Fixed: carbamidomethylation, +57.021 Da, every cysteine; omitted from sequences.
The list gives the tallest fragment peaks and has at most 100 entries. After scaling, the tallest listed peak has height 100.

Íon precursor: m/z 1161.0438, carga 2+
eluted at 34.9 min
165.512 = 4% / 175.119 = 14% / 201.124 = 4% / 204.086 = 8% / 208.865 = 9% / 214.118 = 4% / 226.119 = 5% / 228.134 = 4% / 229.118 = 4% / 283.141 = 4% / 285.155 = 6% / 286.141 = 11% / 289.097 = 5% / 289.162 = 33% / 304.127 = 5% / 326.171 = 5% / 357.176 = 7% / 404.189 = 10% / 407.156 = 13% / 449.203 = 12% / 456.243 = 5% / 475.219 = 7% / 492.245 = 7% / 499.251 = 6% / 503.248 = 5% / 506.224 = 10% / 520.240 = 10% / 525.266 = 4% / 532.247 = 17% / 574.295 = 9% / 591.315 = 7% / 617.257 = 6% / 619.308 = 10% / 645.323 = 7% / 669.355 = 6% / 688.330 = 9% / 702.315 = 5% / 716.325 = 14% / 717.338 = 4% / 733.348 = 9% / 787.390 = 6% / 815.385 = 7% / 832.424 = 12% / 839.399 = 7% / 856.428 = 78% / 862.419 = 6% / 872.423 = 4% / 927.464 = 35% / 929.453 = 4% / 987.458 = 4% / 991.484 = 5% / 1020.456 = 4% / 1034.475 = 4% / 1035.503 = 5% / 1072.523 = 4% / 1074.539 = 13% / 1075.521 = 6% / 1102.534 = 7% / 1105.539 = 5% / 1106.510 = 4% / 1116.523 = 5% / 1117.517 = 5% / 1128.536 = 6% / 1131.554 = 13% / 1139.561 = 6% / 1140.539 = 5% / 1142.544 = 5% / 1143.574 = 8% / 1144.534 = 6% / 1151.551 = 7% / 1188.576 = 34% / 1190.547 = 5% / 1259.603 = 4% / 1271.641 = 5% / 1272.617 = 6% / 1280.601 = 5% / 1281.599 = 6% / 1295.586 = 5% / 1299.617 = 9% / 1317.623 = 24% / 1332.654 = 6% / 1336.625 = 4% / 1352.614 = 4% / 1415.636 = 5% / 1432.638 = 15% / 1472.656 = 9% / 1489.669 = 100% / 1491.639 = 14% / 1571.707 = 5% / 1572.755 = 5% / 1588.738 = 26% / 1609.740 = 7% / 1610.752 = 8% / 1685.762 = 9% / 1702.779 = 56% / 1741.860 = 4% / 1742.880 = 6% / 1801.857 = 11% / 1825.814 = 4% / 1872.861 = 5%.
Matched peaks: 175.119 y1 | 289.162 y2 | 404.189 y3 | 532.247 y4 | 856.428 y7 | 927.464 y8 | 1074.539 y9 | 1131.554 y10 | 1188.576 y11 | 1317.623 y12 | 1432.638 y13 | 1489.669 y14 | 1588.738 y15 | 1702.779 y16 | 1801.857 y17 | 449.203 b4 | 520.240 b5 | 619.308 b6 | 733.348 b7 | 832.424 b8 | 839.399 y7-NH3 | 1299.617 y12-H2O | 1571.707 y15-NH3 | 1685.762 y16-NH3 | 716.325 b7-NH3 | 815.385 b8-NH3 | 872.423 b9-NH3 | 492.245 a5 | 591.315 a6 | 201.124 int(ID-CO) | 214.118 int(VN) | 228.134 int(NI) | 229.118 int(ID) | 283.141 int(APN) | 285.155 int(AVN) | 286.141 int(GID) | 357.176 int(IQD)
First choice: YGIDAVNVGDEGGFAPNIQDNR (firm, 99%)
Calculated mass: 2320.0720 Da
Share of listed intensity explained: 64%
Bonds covered: 16 of 21
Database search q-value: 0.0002
Measured neutral mass: 2320.073 Da
Residues whose order the peaks leave open: Y1-D4, P16-I18

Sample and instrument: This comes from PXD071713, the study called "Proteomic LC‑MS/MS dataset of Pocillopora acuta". The sample originates from Pocillopora acuta. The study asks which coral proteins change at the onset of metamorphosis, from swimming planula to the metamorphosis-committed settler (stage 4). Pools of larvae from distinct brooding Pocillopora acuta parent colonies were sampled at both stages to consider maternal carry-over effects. Sample details: material: whole larvae (pool of 10); time: stage 4 settler. Digestion: trypsin. Instrument used: Q Exactive HF. Fragmentation used: HCD.